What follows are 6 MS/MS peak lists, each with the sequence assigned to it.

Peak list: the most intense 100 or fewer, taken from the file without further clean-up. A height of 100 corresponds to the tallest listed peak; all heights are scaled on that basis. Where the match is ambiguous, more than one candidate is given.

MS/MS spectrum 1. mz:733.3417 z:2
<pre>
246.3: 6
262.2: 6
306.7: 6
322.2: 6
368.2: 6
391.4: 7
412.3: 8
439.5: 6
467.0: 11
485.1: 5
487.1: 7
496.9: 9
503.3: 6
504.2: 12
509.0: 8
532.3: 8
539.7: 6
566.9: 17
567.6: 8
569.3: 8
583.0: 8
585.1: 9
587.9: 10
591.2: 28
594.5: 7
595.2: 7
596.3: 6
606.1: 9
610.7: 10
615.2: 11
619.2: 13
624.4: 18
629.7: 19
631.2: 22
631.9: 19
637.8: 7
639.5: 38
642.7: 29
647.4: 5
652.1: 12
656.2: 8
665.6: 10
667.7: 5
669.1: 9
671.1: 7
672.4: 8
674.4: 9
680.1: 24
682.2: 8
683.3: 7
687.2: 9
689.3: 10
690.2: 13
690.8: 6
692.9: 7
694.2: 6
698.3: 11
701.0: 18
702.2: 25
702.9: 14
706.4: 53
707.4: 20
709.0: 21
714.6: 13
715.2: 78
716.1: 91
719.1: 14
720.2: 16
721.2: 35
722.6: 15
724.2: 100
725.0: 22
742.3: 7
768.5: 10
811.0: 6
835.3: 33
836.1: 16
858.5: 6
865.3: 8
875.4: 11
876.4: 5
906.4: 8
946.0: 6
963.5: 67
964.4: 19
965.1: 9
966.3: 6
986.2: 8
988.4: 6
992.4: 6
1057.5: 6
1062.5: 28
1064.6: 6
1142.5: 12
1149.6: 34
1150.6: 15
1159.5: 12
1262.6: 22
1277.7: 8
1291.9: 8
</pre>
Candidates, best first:
1) STGASVQEDSLTDR | secure, 99%
Modified residues: none | Calculated monoisotopic mass: 1464.6692 Da | Matched intensity: 36% | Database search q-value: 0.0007
Peak annotations: 724.2 = precursor-H2O++, 963.5 = y8+, 706.4 = y6+, 639.5 = y12++, 1149.6 = y10+, 835.3 = y7+, 1062.5 = y9+, 591.2 = y5+, 631.2 = b7+, 707.4 = y6+ isotope, 964.4 = y8+ isotope, 1150.6 = y10+ isotope, 1159.5 = b12-NH3+, 504.2 = y4+, 875.4 = b9+, 689.3 = y6-NH3+, 1277.7 = y12+, 742.3 = b8-H2O+, 1057.5 = b11-H2O+, 503.3 = b6+, 246.3 = b3+, 876.4 = b9+ isotope

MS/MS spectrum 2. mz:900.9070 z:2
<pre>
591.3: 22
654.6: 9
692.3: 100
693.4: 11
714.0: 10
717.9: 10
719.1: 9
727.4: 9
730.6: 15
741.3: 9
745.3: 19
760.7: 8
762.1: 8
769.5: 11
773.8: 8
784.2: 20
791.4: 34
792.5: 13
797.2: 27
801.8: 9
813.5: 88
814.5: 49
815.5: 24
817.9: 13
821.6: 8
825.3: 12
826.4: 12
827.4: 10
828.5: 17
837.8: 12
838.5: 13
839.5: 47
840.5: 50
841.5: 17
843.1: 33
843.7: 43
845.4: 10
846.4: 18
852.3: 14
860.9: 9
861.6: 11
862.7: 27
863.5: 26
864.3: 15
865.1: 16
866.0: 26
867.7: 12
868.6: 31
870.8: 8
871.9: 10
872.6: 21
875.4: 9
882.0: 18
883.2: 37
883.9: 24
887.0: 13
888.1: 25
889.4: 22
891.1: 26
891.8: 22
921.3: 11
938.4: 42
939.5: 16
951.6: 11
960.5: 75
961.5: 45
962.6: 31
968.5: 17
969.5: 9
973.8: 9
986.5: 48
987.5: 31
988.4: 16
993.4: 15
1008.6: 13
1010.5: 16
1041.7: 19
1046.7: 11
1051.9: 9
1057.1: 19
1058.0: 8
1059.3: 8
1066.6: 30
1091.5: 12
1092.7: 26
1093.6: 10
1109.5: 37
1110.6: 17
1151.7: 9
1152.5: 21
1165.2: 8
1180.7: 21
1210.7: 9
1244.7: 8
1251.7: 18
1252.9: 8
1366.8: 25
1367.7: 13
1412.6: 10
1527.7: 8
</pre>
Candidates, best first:
1) FSAEDANQFVTSDDVR | secure, 99%
Modified residues: none | Calculated monoisotopic mass: 1799.7962 Da | Matched intensity: 24% | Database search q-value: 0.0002
Peak annotations: 692.3 = y6+, 938.4 = y8+, 1109.5 = b10+, 791.4 = y7+, 1066.6 = y9+, 1366.8 = y12+, 591.3 = y5+, 1180.7 = y10+, 1251.7 = y11+, 846.4 = b8-NH3+, 1110.6 = b10+ isotope, 1010.5 = b9+, 939.5 = y8+ isotope, 993.4 = b9-NH3+, 792.5 = y7+ isotope, 1367.7 = y12+ isotope, 1091.5 = b10-H2O+, 693.4 = y6+ isotope, 1412.6 = b13+, 845.4 = b8-H2O+, 1210.7 = b11+, 1527.7 = b14+

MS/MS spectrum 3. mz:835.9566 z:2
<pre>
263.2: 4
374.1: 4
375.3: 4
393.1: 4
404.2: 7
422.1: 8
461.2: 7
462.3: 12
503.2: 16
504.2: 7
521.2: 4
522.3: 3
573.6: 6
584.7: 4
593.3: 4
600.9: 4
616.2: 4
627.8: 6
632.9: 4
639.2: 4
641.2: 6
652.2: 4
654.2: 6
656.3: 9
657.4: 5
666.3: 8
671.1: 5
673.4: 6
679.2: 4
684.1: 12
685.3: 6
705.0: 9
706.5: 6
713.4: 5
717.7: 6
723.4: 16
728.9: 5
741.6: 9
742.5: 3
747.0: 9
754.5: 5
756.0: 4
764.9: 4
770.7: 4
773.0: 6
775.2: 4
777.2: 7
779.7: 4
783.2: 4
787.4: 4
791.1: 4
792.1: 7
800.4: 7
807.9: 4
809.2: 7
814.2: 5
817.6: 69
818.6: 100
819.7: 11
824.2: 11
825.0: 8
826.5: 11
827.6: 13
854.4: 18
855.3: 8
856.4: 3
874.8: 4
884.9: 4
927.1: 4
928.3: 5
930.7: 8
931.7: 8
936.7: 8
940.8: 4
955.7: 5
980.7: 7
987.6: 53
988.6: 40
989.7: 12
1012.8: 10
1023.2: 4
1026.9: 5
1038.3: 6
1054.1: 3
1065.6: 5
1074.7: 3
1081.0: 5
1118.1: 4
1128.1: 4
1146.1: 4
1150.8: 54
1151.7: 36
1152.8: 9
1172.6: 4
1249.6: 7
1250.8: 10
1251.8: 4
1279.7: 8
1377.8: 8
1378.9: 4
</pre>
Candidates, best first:
1) EYEVYGLPTLIVFK | secure, 99%
Modified residues: none | Calculated monoisotopic mass: 1669.8967 Da | Matched intensity: 39% | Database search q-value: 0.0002
Peak annotations: 817.6 = y7+, 1150.8 = y10+, 987.6 = y9+, 988.6 = y9+ isotope, 1151.7 = y10+ isotope, 854.4 = b7+, 723.4 = b6-H2O+, 503.2 = b4-H2O+, 826.5 = a7+, 656.3 = a5+, 855.3 = b7+ isotope, 422.1 = b3+, 1377.8 = b12+, 666.3 = b5-H2O+, 404.2 = b3-H2O+, 713.4 = a6+, 521.2 = b4+

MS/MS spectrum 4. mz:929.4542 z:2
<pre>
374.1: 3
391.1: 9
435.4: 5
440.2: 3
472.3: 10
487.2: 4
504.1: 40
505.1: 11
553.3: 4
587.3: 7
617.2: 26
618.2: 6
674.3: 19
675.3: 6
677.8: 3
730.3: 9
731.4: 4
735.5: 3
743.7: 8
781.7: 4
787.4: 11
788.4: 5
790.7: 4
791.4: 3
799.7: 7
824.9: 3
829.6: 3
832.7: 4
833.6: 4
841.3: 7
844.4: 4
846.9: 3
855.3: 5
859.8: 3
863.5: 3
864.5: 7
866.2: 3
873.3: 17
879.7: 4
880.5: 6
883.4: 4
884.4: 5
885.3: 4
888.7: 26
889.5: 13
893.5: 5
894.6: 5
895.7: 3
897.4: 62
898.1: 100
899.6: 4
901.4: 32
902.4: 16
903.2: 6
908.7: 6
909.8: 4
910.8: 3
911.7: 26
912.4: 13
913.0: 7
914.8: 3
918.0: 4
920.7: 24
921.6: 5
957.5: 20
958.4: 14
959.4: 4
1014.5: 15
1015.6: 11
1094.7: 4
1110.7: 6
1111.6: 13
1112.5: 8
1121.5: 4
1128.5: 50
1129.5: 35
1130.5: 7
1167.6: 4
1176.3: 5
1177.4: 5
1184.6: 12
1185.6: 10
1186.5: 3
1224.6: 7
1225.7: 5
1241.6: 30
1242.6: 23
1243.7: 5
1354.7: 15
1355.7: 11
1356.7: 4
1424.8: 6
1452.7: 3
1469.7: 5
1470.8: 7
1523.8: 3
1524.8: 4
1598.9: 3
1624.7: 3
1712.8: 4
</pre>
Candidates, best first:
1) [Acetyl]-AM[Oxidation]QDLLNLNLSDHTSK | secure, 99%
Modified residues: acetylation on the N-terminus and oxidation on M2 | Calculated monoisotopic mass: 1856.8938 Da | Matched intensity: 54% | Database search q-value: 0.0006
Peak annotations: 1128.5 = y10+, 504.1 = b4+, 1129.5 = y10+ isotope, 901.4 = y8+, 1241.6 = y11+, 617.2 = b5+, 920.7 = precursor-H2O++, 1242.6 = y11+ isotope, 957.5 = b8+, 674.3 = y6+, 873.3 = y15++, 902.4 = y8+ isotope, 1014.5 = y9+, 1354.7 = y12+, 958.4 = b8+ isotope, 1111.6 = y10-NH3+, 1184.6 = b10+, 787.4 = y7+, 1015.6 = y9+ isotope, 505.1 = b4+ isotope, 1355.7 = y12+ isotope, 1185.6 = b10+ isotope, 472.3 = y4+, 730.3 = b6+, 1112.5 = y10-NH3+ isotope, 587.3 = y5+, 1224.6 = y11-NH3+, 675.3 = y6+ isotope, 618.2 = b5+ isotope, 1469.7 = y13+, 884.4 = y8-NH3+, 788.4 = y7+ isotope, 1225.7 = y11-NH3+ isotope, 487.2 = b4-NH3+, 883.4 = y8-H2O+, 1167.6 = b10-NH3+, 731.4 = b6+ isotope, 844.4 = b7+, 1452.7 = y13-NH3+, 1624.7 = b14+, 735.5 = y13++, 1523.8 = b13+

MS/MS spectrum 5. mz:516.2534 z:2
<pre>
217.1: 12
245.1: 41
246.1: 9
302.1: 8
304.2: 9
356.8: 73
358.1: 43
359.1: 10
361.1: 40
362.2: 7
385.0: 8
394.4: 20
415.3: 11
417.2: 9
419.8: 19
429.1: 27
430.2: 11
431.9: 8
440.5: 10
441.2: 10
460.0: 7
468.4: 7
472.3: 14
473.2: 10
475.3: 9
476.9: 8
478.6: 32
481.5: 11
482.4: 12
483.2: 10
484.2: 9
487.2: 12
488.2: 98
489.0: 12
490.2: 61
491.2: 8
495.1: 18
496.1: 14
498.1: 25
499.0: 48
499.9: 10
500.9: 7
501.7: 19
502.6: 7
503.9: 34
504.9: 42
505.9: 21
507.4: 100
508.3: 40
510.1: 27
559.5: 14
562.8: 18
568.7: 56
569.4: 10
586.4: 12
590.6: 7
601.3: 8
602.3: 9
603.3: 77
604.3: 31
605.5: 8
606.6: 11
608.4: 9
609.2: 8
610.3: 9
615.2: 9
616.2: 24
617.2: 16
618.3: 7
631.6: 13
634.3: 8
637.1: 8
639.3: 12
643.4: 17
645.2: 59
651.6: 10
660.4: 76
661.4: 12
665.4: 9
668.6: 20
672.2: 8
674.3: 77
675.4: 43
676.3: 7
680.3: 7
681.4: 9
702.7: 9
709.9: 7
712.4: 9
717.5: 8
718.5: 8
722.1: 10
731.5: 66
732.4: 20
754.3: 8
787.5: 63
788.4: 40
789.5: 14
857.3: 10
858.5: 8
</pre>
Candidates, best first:
1) DEIADALER | secure, 99%
Modified residues: none | Calculated monoisotopic mass: 1030.4931 Da | Matched intensity: 34% | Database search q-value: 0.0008
Peak annotations: 507.4 = precursor-H2O++, 488.2 = y4+, 603.3 = y5+, 674.3 = y6+, 787.5 = y7+, 358.1 = b3+, 675.4 = y6+ isotope, 245.1 = b2+, 788.4 = y7+ isotope, 604.3 = y5+ isotope, 429.1 = b4+, 489.0 = y4+ isotope, 217.1 = a2+, 359.1 = b3+ isotope, 857.3 = b8+, 615.2 = b6+, 304.2 = y2+, 417.2 = y3+, 302.1 = y5++

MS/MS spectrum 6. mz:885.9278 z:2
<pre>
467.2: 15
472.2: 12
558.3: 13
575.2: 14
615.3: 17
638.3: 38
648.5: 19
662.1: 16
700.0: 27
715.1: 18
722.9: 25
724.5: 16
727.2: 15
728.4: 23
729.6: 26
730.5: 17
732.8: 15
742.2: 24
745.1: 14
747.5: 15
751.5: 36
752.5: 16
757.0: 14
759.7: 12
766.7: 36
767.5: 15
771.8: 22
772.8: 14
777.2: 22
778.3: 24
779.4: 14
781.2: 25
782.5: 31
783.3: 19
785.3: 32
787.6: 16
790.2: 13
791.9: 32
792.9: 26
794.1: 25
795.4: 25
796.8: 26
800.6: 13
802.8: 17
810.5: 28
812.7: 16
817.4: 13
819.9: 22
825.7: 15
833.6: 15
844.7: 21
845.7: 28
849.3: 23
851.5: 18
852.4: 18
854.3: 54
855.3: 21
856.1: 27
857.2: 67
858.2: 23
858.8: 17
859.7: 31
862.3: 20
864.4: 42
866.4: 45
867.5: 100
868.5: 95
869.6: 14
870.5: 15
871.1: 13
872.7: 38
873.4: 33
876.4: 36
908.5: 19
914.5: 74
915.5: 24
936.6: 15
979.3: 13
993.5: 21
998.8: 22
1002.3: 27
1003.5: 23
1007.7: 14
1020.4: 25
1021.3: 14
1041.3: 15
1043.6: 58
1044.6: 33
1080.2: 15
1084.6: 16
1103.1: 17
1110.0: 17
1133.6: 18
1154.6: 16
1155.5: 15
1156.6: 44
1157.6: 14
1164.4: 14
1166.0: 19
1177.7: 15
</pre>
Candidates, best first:
1) GESLDLLEYIDDNFK | probable, 90%
Modified residues: none | Calculated monoisotopic mass: 1769.8360 Da | Matched intensity: 16% | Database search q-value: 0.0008
Peak annotations: 914.5 = y7+, 1043.6 = y8+, 1156.6 = y9+, 638.3 = y5+, 751.5 = y6+, 1044.6 = y8+ isotope, 915.5 = y7+ isotope, 728.4 = b7+, 1133.6 = b10+, 615.3 = b6+, 752.5 = y6+ isotope, 1157.6 = y9+ isotope

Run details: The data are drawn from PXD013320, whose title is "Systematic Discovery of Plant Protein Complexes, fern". The specimen is from Ceratopteris richardii. Frozen fronds powdered, extracted in Tris/NaCl/NP40 buffer, fractionated by SEC (BioSep SEC-s4000), SP3 bead digestion with trypsin, C18 desalting, Orbitrap Fusion data-dependent CID, 75 min gradient. Protease used: trypsin. Acquisition was done on Orbitrap Fusion. Fragments were measured at unit resolution, so match them within 0.5 m/z.